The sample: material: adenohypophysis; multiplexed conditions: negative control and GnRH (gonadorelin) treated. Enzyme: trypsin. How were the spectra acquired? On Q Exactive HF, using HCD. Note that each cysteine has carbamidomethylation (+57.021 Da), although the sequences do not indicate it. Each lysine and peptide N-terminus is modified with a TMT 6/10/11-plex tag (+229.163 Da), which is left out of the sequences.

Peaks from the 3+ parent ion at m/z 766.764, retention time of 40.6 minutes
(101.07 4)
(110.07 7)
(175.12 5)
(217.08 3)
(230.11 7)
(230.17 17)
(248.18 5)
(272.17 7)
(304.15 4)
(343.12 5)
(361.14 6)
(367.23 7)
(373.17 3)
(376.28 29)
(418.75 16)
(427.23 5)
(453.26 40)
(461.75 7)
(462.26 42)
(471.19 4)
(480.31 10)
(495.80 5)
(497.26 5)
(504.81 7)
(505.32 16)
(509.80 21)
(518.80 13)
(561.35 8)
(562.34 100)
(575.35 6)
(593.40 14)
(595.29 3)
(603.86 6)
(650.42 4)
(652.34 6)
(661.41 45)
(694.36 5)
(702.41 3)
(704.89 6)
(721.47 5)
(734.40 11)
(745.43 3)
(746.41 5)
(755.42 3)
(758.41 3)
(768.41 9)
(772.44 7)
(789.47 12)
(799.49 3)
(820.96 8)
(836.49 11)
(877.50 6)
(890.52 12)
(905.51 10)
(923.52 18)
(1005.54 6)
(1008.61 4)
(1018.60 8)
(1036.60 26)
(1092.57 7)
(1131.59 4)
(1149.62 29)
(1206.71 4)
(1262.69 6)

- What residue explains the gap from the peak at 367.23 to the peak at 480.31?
  Taking the difference yields 113.08, in agreement with leucine or isoleucine (L/I), residue mass 113.08.

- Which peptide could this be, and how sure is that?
  HLIGADSLIGSDTQVGEK [0.99]

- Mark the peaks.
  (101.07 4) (imm. Q)
(110.07 7) (imm. H)
(175.12 5) (unknown)
(217.08 3) (internal DT)
(230.11 7) (internal TQ)
(230.17 17) (intact tag)
(248.18 5) (unknown)
(272.17 7) (unknown)
(304.15 4) (unknown)
(343.12 5) (unknown)
(361.14 6) (internal GSDT)
(367.23 7) (b1+)
(373.17 3) (internal IGSD)
(376.28 29) (y1+)
(418.75 16) (b6++)
(427.23 5) (unknown)
(453.26 40) (b7-H2O++)
(461.75 7) (unknown)
(462.26 42) (b7++)
(471.19 4) (unknown)
(480.31 10) (b2+)
(495.80 5) (unknown)
(497.26 5) (unknown)
(504.81 7) (unknown)
(505.32 16) (y2+)
(509.80 21) (b8-H2O++)
(518.80 13) (b8++)
(561.35 8) (unknown)
(562.34 100) (y3+)
(575.35 6) (b9++)
(593.40 14) (b3+)
(595.29 3) (unknown)
(603.86 6) (b10++)
(650.42 4) (b4+)
(652.34 6) (unknown)
(661.41 45) (y4+)
(694.36 5) (unknown)
(702.41 3) (unknown)
(704.89 6) (b12++)
(721.47 5) (unknown)
(734.40 11) (unknown)
(745.43 3) (unknown)
(746.41 5) (b13-H2O++)
(755.42 3) (unknown)
(758.41 3) (unknown)
(768.41 9) (unknown)
(772.44 7) (y5-NH3+)
(789.47 12) (y5+)
(799.49 3) (unknown)
(820.96 8) (unknown)
(836.49 11) (b6+)
(877.50 6) (unknown)
(890.52 12) (y6+)
(905.51 10) (b7-H2O+)
(923.52 18) (b7+)
(1005.54 6) (y7+)
(1008.61 4) (a8+)
(1018.60 8) (b8-H2O+)
(1036.60 26) (b8+)
(1092.57 7) (y8+)
(1131.59 4) (y9-H2O+)
(1149.62 29) (unknown)
(1206.71 4) (b10+)
(1262.69 6) (y10+)